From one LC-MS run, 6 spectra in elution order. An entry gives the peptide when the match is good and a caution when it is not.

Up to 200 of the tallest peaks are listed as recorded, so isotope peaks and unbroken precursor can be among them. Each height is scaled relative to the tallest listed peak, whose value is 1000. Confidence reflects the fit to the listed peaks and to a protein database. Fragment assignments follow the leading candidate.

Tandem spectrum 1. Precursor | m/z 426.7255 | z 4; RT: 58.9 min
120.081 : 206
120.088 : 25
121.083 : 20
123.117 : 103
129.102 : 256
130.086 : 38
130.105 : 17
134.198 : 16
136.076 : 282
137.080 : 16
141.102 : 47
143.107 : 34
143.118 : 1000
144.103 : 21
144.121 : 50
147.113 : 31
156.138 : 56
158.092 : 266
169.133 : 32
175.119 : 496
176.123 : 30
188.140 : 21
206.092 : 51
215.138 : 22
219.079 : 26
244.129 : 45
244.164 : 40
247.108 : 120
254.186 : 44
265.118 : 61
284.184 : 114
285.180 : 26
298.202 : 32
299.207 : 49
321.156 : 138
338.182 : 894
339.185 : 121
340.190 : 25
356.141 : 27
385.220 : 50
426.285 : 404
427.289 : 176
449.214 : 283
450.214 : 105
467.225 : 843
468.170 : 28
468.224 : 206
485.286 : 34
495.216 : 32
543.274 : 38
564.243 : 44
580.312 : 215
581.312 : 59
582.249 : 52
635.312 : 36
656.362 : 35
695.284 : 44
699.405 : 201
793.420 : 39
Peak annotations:
m/z 175.119: y1 +R
m/z 338.182: y2 +Y
m/z 467.225: y3 +E
m/z 580.312: y4 +I
m/z 299.207: b2 +[Carbamidomethyl]-LK
m/z 543.274: b4 +DE
m/z 656.362: b5 +I
m/z 793.420: b6 +H
m/z 158.092: y1-NH3
m/z 321.156: y2-NH3
m/z 449.214: y3-H2O
m/z 141.102: b2-H2O^2
m/z 143.118: a1
m/z 219.079: internal-SM
m/z 244.129: internal-KD
m/z 356.141: internal-HSM
m/z 495.216: internal-DEIH
m/z 136.076: Y immonium
m/z 137.080: Y immonium M+1
m/z 144.121: a1 M+1
m/z 176.123: y1 M+1
m/z 339.185: y2 M+1
m/z 340.190: y2 M+2
m/z 450.214: y3-H2O M+1
m/z 468.224: y3 M+1
m/z 581.312: y4 M+1
Hits:
#1 [Carbamidomethyl]-LKDEIHSMIIEYR: favoured, 65%
#2 LK[Carbamidomethyl]DEIHSMIIEYR: outside chance, 5%
Precursor neutral mass: 1702.873 Da

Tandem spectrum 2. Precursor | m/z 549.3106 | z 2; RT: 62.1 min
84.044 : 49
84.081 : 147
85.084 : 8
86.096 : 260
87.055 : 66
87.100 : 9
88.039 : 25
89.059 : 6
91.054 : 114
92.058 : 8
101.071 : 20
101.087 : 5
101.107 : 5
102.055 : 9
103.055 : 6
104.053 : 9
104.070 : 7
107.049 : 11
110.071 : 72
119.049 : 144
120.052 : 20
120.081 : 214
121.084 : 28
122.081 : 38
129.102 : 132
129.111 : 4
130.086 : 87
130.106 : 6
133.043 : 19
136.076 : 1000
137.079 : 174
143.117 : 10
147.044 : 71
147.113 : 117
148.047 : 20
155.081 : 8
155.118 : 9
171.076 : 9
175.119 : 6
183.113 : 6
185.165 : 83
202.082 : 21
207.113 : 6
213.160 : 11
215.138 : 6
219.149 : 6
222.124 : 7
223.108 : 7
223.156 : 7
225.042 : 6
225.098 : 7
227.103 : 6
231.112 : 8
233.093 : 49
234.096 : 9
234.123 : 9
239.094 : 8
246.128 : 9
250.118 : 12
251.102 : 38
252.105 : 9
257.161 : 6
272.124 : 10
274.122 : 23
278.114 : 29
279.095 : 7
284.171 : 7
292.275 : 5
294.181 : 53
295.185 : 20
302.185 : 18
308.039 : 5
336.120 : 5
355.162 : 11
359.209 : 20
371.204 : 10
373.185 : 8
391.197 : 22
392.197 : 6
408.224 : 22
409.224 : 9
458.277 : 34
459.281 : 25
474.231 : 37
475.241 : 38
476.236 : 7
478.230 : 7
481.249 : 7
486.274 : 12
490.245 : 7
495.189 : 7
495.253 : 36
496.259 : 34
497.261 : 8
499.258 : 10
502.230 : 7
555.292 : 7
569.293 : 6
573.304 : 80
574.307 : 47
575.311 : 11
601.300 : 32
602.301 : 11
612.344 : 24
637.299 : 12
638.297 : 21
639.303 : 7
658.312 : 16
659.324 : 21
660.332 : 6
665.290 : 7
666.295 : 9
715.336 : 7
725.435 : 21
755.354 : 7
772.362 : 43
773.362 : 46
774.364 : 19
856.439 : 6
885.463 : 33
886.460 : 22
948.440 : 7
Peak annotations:
m/z 147.113: y1 +K
m/z 284.171: y2 +H
m/z 371.204: y3 +S
m/z 499.258: y4 +Q
m/z 612.344: y5 +L
m/z 725.435: y6 +L
m/z 885.463: y7 +C[Carbamidomethyl]
m/z 213.160: b2 +VI
m/z 486.274: b4 +C[Carbamidomethyl]L
m/z 129.102: y1-H2O
m/z 130.086: y1-NH3
m/z 481.249: y4-H2O
m/z 185.165: a2
m/z 458.277: a4
m/z 84.044: Q-NH3 immonium
m/z 84.081: K-NH3 immonium
m/z 86.096: L/I immonium
m/z 101.071: Q immonium
m/z 101.107: K immonium
m/z 110.071: H immonium
m/z 133.043: C(cam) immonium
m/z 85.084: K-NH3 immonium M+1
m/z 87.100: L/I immonium M+1
m/z 130.106: y1-H2O M+1
m/z 886.460: y7 M+1
Hits:
#1 VIC[Carbamidomethyl]LLQSHK: favoured, 75%
Precursor neutral mass: 1096.607 Da

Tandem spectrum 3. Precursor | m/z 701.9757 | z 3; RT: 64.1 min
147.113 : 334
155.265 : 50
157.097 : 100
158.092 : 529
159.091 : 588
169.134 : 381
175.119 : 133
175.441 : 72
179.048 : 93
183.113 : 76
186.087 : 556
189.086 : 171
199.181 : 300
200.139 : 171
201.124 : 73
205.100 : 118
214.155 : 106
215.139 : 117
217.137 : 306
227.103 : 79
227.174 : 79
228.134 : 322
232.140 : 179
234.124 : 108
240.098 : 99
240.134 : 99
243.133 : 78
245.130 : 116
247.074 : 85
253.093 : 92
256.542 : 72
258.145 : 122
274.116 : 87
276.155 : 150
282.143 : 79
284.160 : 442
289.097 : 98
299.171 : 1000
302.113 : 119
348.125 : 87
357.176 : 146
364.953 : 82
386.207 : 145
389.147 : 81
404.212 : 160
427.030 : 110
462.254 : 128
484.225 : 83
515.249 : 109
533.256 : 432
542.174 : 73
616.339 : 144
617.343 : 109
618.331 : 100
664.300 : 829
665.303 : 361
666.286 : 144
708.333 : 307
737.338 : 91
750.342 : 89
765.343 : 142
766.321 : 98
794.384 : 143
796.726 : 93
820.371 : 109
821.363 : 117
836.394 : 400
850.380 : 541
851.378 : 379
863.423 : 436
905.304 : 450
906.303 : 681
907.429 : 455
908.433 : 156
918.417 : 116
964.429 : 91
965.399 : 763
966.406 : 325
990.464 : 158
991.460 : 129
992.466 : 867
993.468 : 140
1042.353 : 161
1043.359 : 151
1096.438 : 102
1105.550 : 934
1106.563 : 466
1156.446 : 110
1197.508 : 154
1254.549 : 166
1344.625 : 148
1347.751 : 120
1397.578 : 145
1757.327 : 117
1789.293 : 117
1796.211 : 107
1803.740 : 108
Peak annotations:
m/z 147.113: y1 +K
m/z 276.155: y2 +E
m/z 404.212: y3 +Q
m/z 533.256: y4 +E
m/z 664.300: y5 +M
m/z 850.380: y6 +W
m/z 965.399: y7 +D
m/z 1096.438: y8 +M
m/z 1197.508: y9 +T
m/z 228.134: b2 +[Carbamidomethyl]-IG
m/z 357.176: b3 +E
m/z 708.333: b6 +VHD
m/z 765.343: b7 +G
m/z 836.394: b8 +A
m/z 907.429: b9 +A
m/z 1254.549: b12 +TMD
m/z 258.145: y2-H2O
m/z 386.207: y3-H2O
m/z 515.249: y4-H2O
m/z 990.464: b10-H2O
m/z 200.139: a2
m/z 348.125: internal-TMD
m/z 389.147: internal-MEQ
m/z 159.091: W immonium
m/z 665.303: y5 M+1
m/z 851.378: y6 M+1
m/z 908.433: b9 M+1
m/z 966.406: y7 M+1
m/z 991.460: b10-H2O M+1
Hits:
#1 [Carbamidomethyl]-IGEVHDGAATMDWMEQEK: uncertain, 60%
Precursor neutral mass: 2102.905 Da

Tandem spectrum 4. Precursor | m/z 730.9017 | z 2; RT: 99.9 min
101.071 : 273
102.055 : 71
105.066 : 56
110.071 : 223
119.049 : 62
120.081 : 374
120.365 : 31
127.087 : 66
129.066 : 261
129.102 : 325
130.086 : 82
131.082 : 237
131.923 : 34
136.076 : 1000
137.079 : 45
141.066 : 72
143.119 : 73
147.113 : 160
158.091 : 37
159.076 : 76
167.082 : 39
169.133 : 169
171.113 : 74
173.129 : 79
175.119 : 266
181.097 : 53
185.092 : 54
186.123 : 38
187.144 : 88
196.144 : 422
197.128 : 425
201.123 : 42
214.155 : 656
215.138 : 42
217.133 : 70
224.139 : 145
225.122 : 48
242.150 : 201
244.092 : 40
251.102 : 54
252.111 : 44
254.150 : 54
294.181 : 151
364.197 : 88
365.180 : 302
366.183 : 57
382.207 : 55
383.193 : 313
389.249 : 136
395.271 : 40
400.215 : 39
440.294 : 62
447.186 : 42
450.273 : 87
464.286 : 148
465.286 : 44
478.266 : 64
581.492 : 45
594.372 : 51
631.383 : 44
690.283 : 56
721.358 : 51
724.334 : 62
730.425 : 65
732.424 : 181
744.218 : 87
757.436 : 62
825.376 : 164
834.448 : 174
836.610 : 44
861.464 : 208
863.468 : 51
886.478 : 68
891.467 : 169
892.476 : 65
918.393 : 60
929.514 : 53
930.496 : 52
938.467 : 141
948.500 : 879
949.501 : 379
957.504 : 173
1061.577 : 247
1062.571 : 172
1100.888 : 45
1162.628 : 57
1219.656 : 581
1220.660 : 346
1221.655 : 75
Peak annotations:
m/z 175.119: y1 +R
m/z 389.249: y3 +TI
m/z 631.383: y5 +LE
m/z 861.464: y7 +ET
m/z 948.500: y8 +S
m/z 1061.577: y9 +I
m/z 1162.628: y10 +T
m/z 1219.656: y11 +G
m/z 242.150: b2 +QI
m/z 400.215: b4 +GT
m/z 158.091: y1-NH3
m/z 930.496: y8-H2O
m/z 224.139: b2-H2O
m/z 225.122: b2-NH3
m/z 382.207: b4-H2O
m/z 383.193: b4-NH3
m/z 101.071: a1
m/z 214.155: a2
m/z 102.055: E immonium
m/z 949.501: y8 M+1
m/z 1062.571: y9 M+1
m/z 1220.660: y11 M+1
m/z 1221.655: y11 M+2
Hits:
#1 QIGTISETLETIR: secure, 99%
Bond coverage: 8 of 12; Protein's organism: Helicobacter pylori; Precursor neutral mass: 1459.789 Da; Specificity: one end was not made by the enzyme

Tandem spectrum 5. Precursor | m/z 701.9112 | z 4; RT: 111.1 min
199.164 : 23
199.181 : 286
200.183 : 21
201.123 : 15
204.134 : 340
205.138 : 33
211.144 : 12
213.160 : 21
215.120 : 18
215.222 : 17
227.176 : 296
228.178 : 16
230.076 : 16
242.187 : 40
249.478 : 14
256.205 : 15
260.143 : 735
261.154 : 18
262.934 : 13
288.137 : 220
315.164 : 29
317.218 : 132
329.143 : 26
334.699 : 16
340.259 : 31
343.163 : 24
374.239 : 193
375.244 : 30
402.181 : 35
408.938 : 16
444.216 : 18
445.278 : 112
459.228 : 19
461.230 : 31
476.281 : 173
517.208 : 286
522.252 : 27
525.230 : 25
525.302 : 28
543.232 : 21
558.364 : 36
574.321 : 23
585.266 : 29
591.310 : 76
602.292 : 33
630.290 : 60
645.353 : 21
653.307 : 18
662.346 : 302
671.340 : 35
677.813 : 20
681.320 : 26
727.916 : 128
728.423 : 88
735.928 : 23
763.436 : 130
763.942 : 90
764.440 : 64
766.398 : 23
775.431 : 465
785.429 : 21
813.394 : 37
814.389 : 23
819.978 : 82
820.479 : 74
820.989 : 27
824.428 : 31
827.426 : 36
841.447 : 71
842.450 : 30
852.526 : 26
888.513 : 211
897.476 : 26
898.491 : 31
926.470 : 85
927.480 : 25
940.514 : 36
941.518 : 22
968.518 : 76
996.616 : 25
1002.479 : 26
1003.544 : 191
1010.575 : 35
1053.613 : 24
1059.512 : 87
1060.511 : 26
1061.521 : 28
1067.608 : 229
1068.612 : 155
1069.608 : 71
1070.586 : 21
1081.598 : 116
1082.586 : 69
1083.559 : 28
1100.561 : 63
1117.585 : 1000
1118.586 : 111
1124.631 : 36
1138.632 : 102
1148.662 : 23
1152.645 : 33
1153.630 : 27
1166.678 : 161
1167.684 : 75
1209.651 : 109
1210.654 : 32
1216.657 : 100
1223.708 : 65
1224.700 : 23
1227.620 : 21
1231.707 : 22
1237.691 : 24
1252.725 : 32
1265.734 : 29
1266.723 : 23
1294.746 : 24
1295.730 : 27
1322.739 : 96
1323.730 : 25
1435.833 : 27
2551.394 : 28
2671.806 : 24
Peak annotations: none made
Hits: unknown
Precursor neutral mass: 2803.616 Da

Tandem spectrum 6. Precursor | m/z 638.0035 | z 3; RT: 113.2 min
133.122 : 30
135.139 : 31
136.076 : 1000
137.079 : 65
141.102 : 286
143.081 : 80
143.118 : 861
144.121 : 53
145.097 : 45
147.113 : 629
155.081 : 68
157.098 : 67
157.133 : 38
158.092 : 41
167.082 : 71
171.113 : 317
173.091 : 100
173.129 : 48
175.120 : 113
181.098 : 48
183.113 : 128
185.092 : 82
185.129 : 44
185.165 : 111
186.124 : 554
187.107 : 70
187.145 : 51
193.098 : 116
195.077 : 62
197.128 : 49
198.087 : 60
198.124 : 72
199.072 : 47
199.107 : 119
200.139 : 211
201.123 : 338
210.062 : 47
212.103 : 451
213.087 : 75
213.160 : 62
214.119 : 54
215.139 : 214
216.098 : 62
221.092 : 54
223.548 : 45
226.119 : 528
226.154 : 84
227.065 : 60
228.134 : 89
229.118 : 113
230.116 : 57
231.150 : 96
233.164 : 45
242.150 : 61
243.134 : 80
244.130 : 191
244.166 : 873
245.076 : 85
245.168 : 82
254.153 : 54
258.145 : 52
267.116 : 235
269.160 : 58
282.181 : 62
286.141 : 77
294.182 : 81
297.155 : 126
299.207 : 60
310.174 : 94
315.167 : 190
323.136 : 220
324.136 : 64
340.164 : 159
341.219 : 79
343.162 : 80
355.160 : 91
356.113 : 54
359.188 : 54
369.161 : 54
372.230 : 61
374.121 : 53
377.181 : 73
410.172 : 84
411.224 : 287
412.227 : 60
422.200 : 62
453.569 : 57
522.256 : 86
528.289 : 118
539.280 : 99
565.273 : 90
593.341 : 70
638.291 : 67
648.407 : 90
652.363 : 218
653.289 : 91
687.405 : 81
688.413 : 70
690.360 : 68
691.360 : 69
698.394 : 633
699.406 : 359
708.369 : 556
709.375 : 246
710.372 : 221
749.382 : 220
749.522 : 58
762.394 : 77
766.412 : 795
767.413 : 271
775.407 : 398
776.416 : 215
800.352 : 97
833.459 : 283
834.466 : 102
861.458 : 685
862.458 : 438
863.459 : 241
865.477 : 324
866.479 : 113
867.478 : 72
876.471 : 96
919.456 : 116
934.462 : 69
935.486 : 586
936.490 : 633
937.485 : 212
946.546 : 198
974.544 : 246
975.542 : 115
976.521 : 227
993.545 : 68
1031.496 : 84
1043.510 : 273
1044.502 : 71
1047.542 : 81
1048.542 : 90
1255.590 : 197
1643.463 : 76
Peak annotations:
m/z 147.113: y1 +K
m/z 310.174: y2 +Y
m/z 411.224: y3 +T
m/z 539.280: y4 +Q
m/z 652.363: y5 +L
m/z 766.412: y6 +N
m/z 865.477: y7 +V
m/z 993.545: y8 +Q
m/z 186.124: b1 +[Carbamidomethyl]-K
m/z 299.207: b2 +L
m/z 593.341: b4 +FF
m/z 708.369: b5 +D
m/z 919.456: b7 +PN
m/z 522.256: y4-NH3
m/z 749.382: y6-NH3
m/z 976.521: y8-NH3
m/z 282.181: b2-NH3
m/z 141.102: b2-H2O^2
m/z 690.360: b5-H2O
m/z 410.172: internal-FFD
m/z 136.076: Y immonium
m/z 137.079: Y immonium M+1
m/z 412.227: y3 M+1
m/z 709.375: b5 M+1
m/z 710.372: b5 M+2
m/z 767.413: y6 M+1
m/z 866.479: y7 M+1
m/z 867.478: y7 M+2
Hits:
#1 [Carbamidomethyl]-KLFFDPNQVNLQTYK: favoured, 75%
#2 K[Carbamidomethyl]LFFDPNQVNLQTYK: outside chance, 15%
Protein's organism: Helicobacter pylori; Precursor neutral mass: 1910.989 Da

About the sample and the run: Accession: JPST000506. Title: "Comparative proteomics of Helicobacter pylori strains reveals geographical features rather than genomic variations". Sample details: organism: Helicobacter pylori. Proteolysis was carried out with trypsin.